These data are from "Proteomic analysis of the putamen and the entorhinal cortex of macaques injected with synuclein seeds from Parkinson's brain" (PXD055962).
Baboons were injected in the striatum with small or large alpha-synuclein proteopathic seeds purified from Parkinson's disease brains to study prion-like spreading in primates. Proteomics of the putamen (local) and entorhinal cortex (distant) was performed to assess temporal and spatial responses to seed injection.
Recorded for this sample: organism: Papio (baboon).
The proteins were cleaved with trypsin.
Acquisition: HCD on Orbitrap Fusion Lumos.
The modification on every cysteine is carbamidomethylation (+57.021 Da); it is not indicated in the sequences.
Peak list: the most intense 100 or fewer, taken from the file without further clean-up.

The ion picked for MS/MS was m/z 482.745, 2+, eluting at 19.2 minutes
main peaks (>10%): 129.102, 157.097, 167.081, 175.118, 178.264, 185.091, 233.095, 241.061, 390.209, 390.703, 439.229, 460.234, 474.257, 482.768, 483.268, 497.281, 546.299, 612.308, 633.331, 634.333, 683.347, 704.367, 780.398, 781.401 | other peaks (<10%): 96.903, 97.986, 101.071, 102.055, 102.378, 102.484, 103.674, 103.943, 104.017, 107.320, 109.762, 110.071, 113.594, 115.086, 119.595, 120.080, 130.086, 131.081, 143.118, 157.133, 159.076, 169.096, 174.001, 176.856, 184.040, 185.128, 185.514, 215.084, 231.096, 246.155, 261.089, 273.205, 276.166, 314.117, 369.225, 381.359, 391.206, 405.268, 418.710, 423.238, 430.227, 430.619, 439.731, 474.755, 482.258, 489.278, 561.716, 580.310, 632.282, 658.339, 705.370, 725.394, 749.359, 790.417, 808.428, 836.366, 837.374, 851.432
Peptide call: SPPAN(deam)GAPPR
How sure: 99%
Runners-up: none in contention
Formula: C41H65N13O14
Theoretical neutral mass: 963.4774 Da
From protein: Proline rich transmembrane protein 2 (PRRT2, A0A096NMJ3)
Residues: 208-217
Measured neutral mass: 963.475 Da
Interpreted peaks: y1 (175.118), y3 (369.225), y5 (497.281), y6 (612.308), y7 (683.347), y8 (780.398), y8++ (390.703), y9++ (439.229), b2 (185.091), y4-NH3 (423.238), b2-H2O (167.081), a2 (157.097), y8++ isotope (391.206), y9++ isotope (439.731), y8 isotope (781.401)